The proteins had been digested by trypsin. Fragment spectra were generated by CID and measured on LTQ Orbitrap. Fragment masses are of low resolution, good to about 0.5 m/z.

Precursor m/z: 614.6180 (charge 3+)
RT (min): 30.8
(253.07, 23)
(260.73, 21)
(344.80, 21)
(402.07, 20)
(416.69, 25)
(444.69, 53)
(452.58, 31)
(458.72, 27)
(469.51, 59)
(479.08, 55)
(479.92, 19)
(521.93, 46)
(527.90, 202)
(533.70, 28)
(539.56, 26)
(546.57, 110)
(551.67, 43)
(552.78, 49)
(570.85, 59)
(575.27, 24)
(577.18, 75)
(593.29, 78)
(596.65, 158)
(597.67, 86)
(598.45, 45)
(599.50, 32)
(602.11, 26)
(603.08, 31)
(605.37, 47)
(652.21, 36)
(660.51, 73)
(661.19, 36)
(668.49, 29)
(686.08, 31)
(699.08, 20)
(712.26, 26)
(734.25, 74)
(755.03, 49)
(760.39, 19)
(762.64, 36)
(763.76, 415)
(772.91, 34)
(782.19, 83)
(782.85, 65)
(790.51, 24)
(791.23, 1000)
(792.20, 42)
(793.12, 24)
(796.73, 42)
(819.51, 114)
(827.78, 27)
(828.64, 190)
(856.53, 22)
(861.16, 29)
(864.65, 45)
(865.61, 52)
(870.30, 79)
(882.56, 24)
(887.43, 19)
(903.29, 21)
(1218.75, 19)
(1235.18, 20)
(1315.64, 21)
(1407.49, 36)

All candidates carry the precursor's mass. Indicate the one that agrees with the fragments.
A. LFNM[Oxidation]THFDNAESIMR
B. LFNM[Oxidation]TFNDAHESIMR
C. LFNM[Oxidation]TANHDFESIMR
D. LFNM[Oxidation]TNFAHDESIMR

The peptide is LFNM[Oxidation]TNFAHDESIMR (D). For the b and y ions, the match counts are 9 for A, 9 for B, 9 for C and 13 for D.

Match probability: 0.98
Fragment annotation: 887.43: y7; 734.25: y12++; 791.23: y13++ +N; 527.90: y13+++; 546.57: b9++; 712.26: b12++ +DES; 782.19: y13-H2O++; 605.37: b5-H2O